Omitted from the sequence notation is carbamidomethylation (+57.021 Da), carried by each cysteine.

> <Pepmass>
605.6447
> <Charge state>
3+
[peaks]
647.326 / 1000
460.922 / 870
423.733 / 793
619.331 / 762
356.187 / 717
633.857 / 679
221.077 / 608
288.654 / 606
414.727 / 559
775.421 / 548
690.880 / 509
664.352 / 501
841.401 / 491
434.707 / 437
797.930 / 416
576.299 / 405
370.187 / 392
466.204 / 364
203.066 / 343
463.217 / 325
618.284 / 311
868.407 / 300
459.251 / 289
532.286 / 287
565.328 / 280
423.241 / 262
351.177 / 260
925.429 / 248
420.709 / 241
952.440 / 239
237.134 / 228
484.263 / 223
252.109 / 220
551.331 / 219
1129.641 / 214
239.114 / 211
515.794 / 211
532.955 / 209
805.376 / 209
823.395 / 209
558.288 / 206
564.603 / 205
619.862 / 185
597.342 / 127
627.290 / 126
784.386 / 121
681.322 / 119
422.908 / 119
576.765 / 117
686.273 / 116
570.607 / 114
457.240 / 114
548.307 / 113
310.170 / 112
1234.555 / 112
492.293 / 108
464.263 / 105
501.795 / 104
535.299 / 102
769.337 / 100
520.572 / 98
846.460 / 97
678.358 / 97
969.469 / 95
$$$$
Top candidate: AQRAGYKAAIVHNVDSD [firm, 99%]
Elemental formula: C77H123N25O26
Calculated mass: 1813.9071 Da
Precursor error: +2.8 ppm
Intensity explained: 46%
Source protein: E3 ubiquitin-protein ligase RNF13 (Rnf13, O54965)
Taxon: Mus musculus
Observed mass: 1813.912 Da
Residues whose order the peaks leave open: A1-G5, V14-D15, S16-D17
Peak annotations: b6 at 647.33, b8^2 at 423.73, a6 at 619.33, b12^2 at 633.86, y2 at 221.08, b8-H2O^2 at 414.73, b7 at 775.42, b13^2 at 690.88, b15^2 at 797.93, internal-HNVD at 466.20, y2-H2O at 203.07, b9^2 at 459.25, b11^2 at 565.33, internal-VHN at 351.18, y9-NH3 at 952.44, b5 at 484.26, b11 at 1129.64, b10^2 at 515.79, y6 at 686.27, internal-IVHN at 464.26, b8 at 846.46, y9 at 969.47

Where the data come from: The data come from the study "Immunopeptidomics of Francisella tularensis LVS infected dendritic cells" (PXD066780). These peptides were analyzed without prior protease digestion. The instrument used was Q Exactive.